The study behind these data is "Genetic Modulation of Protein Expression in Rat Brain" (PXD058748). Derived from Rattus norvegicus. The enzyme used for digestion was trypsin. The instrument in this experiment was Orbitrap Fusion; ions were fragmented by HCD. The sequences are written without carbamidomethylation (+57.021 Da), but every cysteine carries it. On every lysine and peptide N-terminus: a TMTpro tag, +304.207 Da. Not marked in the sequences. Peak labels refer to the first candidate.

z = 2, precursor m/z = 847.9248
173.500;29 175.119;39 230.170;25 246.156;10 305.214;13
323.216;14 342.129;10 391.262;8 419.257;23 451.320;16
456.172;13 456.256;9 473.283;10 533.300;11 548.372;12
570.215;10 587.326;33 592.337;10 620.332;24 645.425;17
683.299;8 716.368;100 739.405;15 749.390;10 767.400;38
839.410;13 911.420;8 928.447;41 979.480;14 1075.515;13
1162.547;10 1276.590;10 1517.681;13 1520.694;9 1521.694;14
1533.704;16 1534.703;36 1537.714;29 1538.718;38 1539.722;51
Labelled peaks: 716.37: y6; 928.45: y8; 175.12: y1; 767.40: b4; 587.33: y5; 620.33: b3; 419.26: b1; 739.41: a4; 979.48: b6; 1075.52: y9; 456.17: internal-PDEN; 305.21: intact tag; 839.41: precursor-NH3++; 533.30: b2; 570.22: internal-PDENN; 1276.59: y11; 246.16: y2; 592.34: a3; 342.13: internal-PDE; 1162.55: y10; 473.28: y4; 749.39: b4-H2O; 456.26: y4-NH3; 683.30: internal-PDENNI; 911.42: y8-NH3; 391.26: a1
Likeliest peptide: NNSFPDENNIAR (99%)
Mods: only the fixed ones
Monoisotopic mass: 1693.8345 Da
Intensity explained: 61%
Neutral mass: 1693.835 Da